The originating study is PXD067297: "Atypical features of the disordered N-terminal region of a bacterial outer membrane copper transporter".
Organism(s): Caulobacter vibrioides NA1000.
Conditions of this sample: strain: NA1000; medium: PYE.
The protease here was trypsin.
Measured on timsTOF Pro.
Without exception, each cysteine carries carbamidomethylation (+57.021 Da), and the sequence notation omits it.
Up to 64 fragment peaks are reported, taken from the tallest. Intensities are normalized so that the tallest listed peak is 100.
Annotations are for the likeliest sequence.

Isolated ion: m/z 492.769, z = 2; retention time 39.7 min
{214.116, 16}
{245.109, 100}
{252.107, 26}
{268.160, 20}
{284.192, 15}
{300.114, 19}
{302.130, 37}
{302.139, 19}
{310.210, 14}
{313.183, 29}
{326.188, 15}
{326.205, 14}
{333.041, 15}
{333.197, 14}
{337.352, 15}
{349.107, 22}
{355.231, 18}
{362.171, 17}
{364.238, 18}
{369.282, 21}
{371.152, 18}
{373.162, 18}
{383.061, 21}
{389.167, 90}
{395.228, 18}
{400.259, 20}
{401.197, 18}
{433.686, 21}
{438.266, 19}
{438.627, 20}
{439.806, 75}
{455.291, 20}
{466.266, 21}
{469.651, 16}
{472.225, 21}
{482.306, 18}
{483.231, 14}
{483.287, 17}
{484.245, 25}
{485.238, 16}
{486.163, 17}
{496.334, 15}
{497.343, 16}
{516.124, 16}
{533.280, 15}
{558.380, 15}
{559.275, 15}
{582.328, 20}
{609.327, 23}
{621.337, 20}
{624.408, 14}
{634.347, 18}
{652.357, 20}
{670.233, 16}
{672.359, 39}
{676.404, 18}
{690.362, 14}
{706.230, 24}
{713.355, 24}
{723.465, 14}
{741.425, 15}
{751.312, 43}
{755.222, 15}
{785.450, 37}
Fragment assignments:
| m/z | ion |
|---|---|
| 245.109 | y2 |
| 389.167 | y4 |
| 672.359 | y7 |
| 785.450 | y8 |
| 313.183 | b3 |
| 484.245 | y5-H2O |
| 466.266 | b5-NH3 |
| 302.139 | y3 |
| 371.152 | y4-H2O |
| 483.287 | b5 |
| 559.275 | y6 |
Peptide: AQLLGLSGPE (0.99)
Modified residues: none | Intensity explained: 28% | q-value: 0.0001 | Organism: Caulobacter vibrioides | Residues whose order the peaks leave open: A1-Q2, P9-E10